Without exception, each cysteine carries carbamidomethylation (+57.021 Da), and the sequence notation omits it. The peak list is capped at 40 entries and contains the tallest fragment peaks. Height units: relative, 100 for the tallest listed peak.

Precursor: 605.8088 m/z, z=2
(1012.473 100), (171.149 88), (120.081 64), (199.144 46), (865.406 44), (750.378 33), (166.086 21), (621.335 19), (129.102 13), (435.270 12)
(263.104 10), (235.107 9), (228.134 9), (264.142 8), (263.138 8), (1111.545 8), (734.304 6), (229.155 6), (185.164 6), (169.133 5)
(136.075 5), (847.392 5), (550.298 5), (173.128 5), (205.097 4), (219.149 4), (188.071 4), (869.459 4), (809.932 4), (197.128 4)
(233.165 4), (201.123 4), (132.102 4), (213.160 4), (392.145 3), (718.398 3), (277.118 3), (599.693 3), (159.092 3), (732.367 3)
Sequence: VVFDEADRLF
Estimated probability: 0.99
Mods: none; Elemental formula: C56H83N13O17; Theoretical neutral mass: 1209.6030 Da; Bonds covered: 8 of 9; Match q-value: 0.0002
Annotated peaks: 120.08 Imm-F; 166.09 y1+; 171.15 a2+; 199.14 b2+; 235.11 internal FD-CO; 263.10 internal FD; 392.15 internal FDE; 435.27 y3+; 550.30 y4+; 621.34 y5+; 732.37 y6-H2O+; 750.38 y6+; 847.39 y7-H2O+; 865.41 y7+; 1012.47 y8+; 1111.55 y9+

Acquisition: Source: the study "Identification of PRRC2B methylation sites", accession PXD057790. The sample under study is from Homo sapiens. Recorded for this sample: strain: HEK 293T; extract: chymotrypsin digest. The peptides result from digestion with chymotrypsin. Fragmentation: HCD; instrument: Q Exactive.